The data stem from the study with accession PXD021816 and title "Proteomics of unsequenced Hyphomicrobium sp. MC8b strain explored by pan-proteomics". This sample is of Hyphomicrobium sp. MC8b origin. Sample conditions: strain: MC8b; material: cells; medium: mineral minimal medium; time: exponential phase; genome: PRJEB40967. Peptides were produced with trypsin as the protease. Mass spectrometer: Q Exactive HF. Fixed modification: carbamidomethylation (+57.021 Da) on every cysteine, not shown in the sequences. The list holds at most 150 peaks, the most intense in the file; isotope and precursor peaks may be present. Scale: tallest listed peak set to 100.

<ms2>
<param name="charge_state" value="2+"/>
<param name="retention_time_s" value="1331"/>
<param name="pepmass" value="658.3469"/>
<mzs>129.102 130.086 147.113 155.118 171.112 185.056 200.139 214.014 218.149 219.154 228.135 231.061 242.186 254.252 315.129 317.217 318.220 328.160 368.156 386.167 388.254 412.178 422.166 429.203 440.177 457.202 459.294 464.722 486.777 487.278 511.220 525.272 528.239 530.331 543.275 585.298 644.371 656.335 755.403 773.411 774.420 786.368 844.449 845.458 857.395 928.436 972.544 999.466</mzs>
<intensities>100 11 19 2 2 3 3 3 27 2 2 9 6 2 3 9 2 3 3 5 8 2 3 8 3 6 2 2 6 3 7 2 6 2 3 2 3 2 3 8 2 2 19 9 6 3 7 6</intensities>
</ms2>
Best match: DDLKAENAAAVAK
Probability correct: 99%
Chemical formula: C55H94N16O21
Monoisotopic mass: 1314.6779 Da
Intensity explained: 87%
From protein: Formate--tetrahydrofolate ligase (fhs, A0A1I7NRS2)
Position in protein: 345-357
Observed mass: 1314.679 Da
Stretches of unproven order: none
Explained peaks:
- 147.113: y1
- 218.149: y2
- 317.217: y3
- 388.254: y4
- 459.294: y5
- 530.331: y6
- 644.371: y7
- 773.411: y8
- 844.449: y9
- 972.544: y10
- 486.777: y10^2+
- 231.061: b2
- 543.275: b5
- 786.368: b7
- 857.395: b8
- 429.203: b8^2+
- 928.436: b9
- 464.722: b9^2+
- 999.466: b10
- 585.298: b12^2+
- 129.102: y1-H2O
- 130.086: y1-NH3
- 200.139: y2-H2O
- 755.403: y8-H2O
- 171.112: AV internal
- 242.186: LK internal
- 315.129: AEN internal
- 328.160: NAAA internal
- 386.167: AENA internal
- 219.154: y2 13C
- 318.220: y3 13C
- 487.278: y10^2+ 13C
- 774.420: y8 13C
- 845.458: y9 13C